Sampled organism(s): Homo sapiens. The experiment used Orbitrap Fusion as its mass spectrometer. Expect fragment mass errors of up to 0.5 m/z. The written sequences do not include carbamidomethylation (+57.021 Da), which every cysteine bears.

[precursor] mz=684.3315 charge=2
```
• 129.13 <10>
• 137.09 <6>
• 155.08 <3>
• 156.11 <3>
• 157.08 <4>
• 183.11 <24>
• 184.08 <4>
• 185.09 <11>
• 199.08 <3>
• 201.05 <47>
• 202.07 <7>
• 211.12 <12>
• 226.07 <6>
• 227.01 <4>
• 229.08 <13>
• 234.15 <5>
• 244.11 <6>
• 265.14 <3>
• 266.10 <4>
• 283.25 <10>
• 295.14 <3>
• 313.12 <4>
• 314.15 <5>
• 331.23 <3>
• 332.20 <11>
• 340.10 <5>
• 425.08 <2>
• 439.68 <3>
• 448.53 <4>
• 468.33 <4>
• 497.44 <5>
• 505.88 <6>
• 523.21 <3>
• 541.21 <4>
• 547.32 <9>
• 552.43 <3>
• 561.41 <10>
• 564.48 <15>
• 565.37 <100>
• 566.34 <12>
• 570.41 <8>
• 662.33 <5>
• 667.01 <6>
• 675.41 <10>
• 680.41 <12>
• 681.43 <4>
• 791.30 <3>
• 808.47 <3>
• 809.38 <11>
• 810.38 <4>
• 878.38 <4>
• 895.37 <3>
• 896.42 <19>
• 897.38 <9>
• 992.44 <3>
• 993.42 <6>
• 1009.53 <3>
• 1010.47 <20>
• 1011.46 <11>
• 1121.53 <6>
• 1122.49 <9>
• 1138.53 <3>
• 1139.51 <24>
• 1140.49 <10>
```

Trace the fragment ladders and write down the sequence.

For the precursor at m/z 684.3315 in charge state 2+, the neutral mass is 1366.648 Da.

In the y series, reading runs from the C-terminus and begins at water plus a proton (19.018):
y ion 185.09: +166.07 = residues left unassigned
y ion 332.20: +147.11 = F
y ion 468.33: +136.13 = residues left unassigned
y ion 565.37: +97.04 = P
y ion 680.41: +115.04 = D
y ion 809.38: +128.97 = E
y ion 896.42: +87.04 = S
y ion 1010.47: +114.05 = N
y ion 1139.51: +129.04 = E
Whole peptide (MH+) minus the last y ion: 228.15 = possibly D + L/I, or E + V, or M + P, or N + N

Putting the steps together: <gap 228.15>ENSEDP<gap 136.13>F<gap 166.07>. This is not a full sequence.

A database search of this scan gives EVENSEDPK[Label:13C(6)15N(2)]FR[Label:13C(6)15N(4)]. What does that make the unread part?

EV weighs 228.111, for the gap of 228.15.
K[Label:13C(6)15N(2)] weighs 136.109, for the gap of 136.13.
R[Label:13C(6)15N(4)] weighs 166.109, for the gap of 166.07.
Total: 1366.648 Da calculated, 1366.648 Da from the precursor.

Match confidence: almost certain
Matched peaks: 185.09 (y1); 201.05 (a2); 211.12 (b2-H2O); 229.08 (b2); 314.15 (y2-H2O); 332.20 (y2); 340.10 (b3-H2O); 468.33 (y3); 505.88 (y8^2); 541.21 (b5-H2O); 547.32 (y4-H2O); 561.41 (y9-H2O^2); 565.37 (y4); 566.34 (y4 13C); 570.41 (y9^2); 662.33 (y5-H2O); 675.41 (precursor-H2O^2); 680.41 (y5); 681.43 (y5 13C); 791.30 (y6-H2O); 809.38 (y6); 810.38 (y6 13C); 878.38 (y7-H2O); 896.42 (y7); 897.38 (y7 13C); 992.44 (y8-H2O); 993.42 (y8-NH3); 1010.47 (y8); 1011.46 (y8 13C); 1121.53 (y9-H2O); 1122.49 (y9-NH3); 1139.51 (y9); 1140.49 (y9 13C)